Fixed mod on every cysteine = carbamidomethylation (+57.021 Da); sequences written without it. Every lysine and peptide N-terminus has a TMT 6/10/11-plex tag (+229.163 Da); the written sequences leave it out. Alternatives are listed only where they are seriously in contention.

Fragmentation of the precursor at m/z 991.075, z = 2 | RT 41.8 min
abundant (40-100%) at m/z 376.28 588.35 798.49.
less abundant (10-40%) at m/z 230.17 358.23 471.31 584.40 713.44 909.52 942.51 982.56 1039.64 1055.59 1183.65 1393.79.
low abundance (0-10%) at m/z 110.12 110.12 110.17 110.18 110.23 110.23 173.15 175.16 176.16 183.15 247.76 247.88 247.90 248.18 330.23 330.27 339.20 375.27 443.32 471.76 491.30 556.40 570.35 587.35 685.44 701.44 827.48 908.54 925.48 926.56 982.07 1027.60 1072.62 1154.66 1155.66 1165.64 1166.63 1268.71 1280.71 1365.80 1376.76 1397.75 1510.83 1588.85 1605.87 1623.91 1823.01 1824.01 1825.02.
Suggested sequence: QLLENDIQPIPDK
Match probability: 99%
Molecular formula: C83[13C]8H151N19[15N]2O27
Monoisotopic mass: 1980.1297 Da
Bonds covered: 12 of 12
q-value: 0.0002
Protein match: ABC transporter ATP-binding protein (DQK91_11760, A0A6P1ZJG6)
Organism: Oceanidesulfovibrio marinus
Precursor neutral mass: 1980.135 Da
Fragment ions: 588.35: y3, 376.28: y1, 798.49: y5, 1183.65: b8, 942.51: b6, 230.17: tag ion, 358.23: b1, 471.31: b2, 982.56: parent-NH3++, 1055.59: b7, 584.40: b3, 713.44: b4, 1393.79: b10, 1039.64: y7, 909.52: y6-NH3, 827.48: b5, 1605.87: b12, 1155.66: a8, 982.07: parent-H2O++, 330.23: a1, 1268.71: y9, 443.32: a2, 1280.71: b9, 1397.75: y10, 908.54: y6-H2O, 926.56: y6, 1154.66: y8, 1623.91: y12, 701.44: y4, 1365.80: a10, 1510.83: y11, 1166.63: b8-NH3, 491.30: y2, 556.40: a3, 570.35: y3-H2O, 1027.60: a7, 339.20: IQP internal, 685.44: a4, 1376.76: b10-NH3, 925.48: b6-NH3, 1588.85: b12-NH3, 1165.64: b8-H2O

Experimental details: Taxon: Oceanidesulfovibrio marinus. Sample conditions: run type: fraction series; strain: CS1; material: cells. The enzyme used for digestion was trypsin. Spectra were acquired by HCD fragmentation; the instrument was Q Exactive Plus.